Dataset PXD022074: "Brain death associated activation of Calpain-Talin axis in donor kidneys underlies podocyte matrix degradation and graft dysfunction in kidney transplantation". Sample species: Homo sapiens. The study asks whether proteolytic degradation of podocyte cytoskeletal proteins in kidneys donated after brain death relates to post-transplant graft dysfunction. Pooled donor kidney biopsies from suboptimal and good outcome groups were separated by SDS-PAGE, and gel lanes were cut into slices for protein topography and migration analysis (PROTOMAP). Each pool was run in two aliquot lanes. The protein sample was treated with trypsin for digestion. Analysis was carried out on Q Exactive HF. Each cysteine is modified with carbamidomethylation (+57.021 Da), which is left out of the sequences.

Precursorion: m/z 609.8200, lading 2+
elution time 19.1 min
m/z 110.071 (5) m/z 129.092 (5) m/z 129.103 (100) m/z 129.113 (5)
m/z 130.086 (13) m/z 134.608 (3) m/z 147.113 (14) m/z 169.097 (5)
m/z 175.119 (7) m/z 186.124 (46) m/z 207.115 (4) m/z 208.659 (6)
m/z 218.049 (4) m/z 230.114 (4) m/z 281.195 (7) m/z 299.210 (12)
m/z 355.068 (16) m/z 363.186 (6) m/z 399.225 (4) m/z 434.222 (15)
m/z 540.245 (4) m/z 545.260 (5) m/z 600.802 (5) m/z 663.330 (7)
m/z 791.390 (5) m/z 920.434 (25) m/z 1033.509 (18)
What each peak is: 147.113 is y1 | 363.186 is y3 | 434.222 is y4 | 663.330 is y6 | 791.390 is y7 | 920.434 is y8 | 1033.509 is y9 | 186.124 is b2 | 299.210 is b3 | 129.103 is y1-H2O | 130.086 is y1-NH3 | 545.260 is y5-NH3 | 169.097 is b2-NH3 | 281.195 is b3-H2O | 230.114 is int(QT)
Best hit: GKIEQTQASEK
Match probability: 99%
Calculated monoisotopic mass: 1217.6252 Da | Bond coverage: 7 of 10 | Measured neutral mass: 1217.625 Da